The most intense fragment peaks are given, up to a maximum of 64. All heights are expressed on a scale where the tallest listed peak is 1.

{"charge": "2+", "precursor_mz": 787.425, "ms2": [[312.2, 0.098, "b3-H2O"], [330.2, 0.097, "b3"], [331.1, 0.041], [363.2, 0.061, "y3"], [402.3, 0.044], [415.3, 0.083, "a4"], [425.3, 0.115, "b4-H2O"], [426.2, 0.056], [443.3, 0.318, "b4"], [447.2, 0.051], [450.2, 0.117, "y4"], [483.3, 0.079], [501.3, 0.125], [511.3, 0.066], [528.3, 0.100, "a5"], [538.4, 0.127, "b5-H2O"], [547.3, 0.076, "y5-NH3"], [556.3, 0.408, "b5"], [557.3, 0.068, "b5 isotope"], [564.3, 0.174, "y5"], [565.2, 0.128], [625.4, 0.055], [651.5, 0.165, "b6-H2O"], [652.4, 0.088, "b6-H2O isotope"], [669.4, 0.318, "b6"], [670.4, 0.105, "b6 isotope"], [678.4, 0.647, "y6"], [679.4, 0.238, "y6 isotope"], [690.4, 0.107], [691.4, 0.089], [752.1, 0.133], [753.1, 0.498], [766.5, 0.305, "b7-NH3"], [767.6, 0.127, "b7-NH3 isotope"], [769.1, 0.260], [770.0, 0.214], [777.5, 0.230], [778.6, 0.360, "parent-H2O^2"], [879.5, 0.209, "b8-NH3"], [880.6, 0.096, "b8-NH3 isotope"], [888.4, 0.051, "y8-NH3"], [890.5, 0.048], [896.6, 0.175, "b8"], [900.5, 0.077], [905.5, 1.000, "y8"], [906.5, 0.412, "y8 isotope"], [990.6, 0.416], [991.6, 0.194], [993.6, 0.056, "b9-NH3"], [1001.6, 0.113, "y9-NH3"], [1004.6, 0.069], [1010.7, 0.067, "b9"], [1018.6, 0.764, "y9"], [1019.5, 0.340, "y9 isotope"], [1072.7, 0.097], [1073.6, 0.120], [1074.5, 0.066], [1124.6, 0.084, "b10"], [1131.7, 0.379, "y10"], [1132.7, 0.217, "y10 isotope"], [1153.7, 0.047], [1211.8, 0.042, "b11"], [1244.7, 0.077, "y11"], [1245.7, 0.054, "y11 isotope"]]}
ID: LSEIILNINNSTS(+27.99)K
How sure: low
Other possibilities: LSEIILNINNST(+27.99)SK, very low; LSEIILNINNS(+27.99)TSK, very low
Neutral mass: 1572.835 Da

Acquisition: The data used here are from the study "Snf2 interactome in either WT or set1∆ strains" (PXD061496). This sample is of Saccharomyces cerevisiae origin. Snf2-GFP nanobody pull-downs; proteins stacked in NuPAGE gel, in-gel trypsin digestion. Sample details: material: Snf2-GFP affinity purification; extract: GFP nanobody pull-down, in-gel trypsin digest. Proteolysis was carried out with trypsin. The instrument used was Orbitrap Fusion. Fragment tolerance: 0.5 m/z.